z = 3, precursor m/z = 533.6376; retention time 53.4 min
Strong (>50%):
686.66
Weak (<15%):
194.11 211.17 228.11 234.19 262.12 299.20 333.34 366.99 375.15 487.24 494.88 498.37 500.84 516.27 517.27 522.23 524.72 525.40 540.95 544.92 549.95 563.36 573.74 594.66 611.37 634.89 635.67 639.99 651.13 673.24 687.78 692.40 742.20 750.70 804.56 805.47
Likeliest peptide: VQALVQEVFGRAPGK (confidence 90%)
Calculated mass: 1597.8940 Da | Intensity explained: 60% | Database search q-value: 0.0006
Peak labels: y13²⁺ 686.66, y12²⁺ 651.13, y11²⁺ 594.66, y14²⁺ 750.70, b2 228.11, b2-NH3 211.17, a6 611.37, b3 299.20

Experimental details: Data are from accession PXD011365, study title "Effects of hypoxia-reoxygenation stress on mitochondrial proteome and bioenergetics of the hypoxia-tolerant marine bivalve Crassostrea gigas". The sample was obtained from Magallana gigas. Experimental condition: material: gill mitochondria. The enzyme used for digestion was trypsin. Ion dissociation was performed by CID. Fragment tolerance: 0.5 m/z.